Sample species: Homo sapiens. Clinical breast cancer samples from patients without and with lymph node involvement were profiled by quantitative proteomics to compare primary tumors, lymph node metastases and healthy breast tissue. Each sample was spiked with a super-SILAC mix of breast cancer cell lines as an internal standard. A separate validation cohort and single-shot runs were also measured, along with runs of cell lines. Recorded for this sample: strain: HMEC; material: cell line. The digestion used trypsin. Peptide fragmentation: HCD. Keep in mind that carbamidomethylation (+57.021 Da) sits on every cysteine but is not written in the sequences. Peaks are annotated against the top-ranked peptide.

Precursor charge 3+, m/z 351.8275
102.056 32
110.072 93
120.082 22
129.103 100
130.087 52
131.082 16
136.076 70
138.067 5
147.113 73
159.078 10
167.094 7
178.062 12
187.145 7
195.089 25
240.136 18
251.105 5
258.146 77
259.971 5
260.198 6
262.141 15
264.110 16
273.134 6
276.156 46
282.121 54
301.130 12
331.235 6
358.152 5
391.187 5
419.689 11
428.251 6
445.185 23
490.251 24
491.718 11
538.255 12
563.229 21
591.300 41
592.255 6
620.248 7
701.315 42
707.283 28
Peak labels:
- y1, 147.113
- y2, 276.156
- y3, 391.187
- y4, 538.255
- y5, 701.315
- y6^2+, 419.689
- y8^2+, 491.718
- b2, 159.078
- y1-H2O, 129.103
- y1-NH3, 130.087
- y2-H2O, 258.146
- b8-H2O^2+, 445.185
- a2, 131.082
- internal GH-CO, 167.094
- internal GH, 195.089
- internal SGH-H2O, 264.110
- internal HY-CO, 273.134
- internal SGH, 282.121
- internal HY, 301.130
- internal GHY, 358.152
- internal HYFD, 563.229
- Imm-E, 102.056
- Imm-H, 110.072
- Imm-F, 120.082
- Imm-Y, 136.076
ID: ASGHYFDEK (99%)
Mods: none
Chemical formula: C47H64N12O16
Monoisotopic mass: 1052.4563 Da
Precursor error: +4.1 ppm
Intensity explained: 81%
Bonds covered: 8 of 8
Protein match: Pre-mRNA cleavage complex 2 protein Pcf11 (PCF11, O94913)
Location: 1185-1193
Taxon: Homo sapiens
Observed mass: 1052.461 Da